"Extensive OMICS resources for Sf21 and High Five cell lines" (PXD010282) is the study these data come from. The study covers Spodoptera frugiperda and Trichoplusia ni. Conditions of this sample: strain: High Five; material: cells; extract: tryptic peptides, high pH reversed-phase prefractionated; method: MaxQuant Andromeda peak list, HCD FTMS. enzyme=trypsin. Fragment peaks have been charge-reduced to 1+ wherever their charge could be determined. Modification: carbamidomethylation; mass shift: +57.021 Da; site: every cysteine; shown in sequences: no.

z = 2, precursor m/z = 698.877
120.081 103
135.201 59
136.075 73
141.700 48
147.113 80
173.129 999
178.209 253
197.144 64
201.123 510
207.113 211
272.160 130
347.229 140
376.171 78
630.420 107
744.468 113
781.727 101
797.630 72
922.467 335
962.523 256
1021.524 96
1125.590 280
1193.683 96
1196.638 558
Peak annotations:
m/z 147.113: y1
m/z 347.229: y3
m/z 630.420: y6
m/z 744.468: y7
m/z 962.523: y8
m/z 1125.590: y9
m/z 1196.638: y10
m/z 201.123: b2
m/z 272.160: b3
m/z 173.129: a2
m/z 136.075: immonium Y
Proposed peptide: SIAYW[Dioxidation]NGLLSLK
Confidence: fairly confident
Mods: dioxidation on W5
Chemical formula: C65H101N15O19
Monoisotopic mass: 1395.7398 Da
Explained intensity: 68%
Cleavages seen: 7 of 11
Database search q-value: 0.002